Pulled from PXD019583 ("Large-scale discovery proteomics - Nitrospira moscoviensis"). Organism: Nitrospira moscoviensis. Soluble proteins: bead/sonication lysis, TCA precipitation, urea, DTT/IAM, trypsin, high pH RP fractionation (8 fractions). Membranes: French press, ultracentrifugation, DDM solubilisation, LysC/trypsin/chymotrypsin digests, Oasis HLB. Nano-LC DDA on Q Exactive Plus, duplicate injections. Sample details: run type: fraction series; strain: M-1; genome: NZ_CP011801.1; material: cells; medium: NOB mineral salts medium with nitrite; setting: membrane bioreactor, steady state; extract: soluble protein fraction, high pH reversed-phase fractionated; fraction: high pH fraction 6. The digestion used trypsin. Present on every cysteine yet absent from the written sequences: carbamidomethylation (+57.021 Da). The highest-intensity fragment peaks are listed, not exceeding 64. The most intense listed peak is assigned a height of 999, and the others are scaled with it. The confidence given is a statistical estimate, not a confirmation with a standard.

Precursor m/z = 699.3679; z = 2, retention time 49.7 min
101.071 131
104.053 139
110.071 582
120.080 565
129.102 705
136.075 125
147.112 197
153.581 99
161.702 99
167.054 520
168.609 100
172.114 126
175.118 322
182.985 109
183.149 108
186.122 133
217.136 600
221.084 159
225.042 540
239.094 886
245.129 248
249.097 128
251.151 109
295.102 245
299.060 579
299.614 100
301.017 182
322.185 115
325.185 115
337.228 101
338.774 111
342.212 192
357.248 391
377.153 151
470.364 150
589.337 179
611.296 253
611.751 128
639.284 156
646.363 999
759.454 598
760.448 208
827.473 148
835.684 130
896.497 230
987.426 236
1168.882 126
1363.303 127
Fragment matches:
imm(Q)	101.071
imm(M)	104.053
imm(H)	110.071
imm(F)	120.080
y1+	175.118
a2+	217.136
b2+	245.129
y2+	322.185
internal GPAV	325.185
y5+	589.337
a5+	611.296
b5+	639.284
y6+	646.363
y7+	759.454
y8+	896.497
Top candidate: MLEQHIGPAVFR [99%]
Molecular formula: C63H100N18O16S; Calculated monoisotopic mass: 1396.7285 Da; Precursor mass error: -5.2 ppm; Share of listed intensity explained: 41%; Backbone bonds with an ion: 7 of 11; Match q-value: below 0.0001; Species: Nitrospira moscoviensis; Observed mass: 1396.721 Da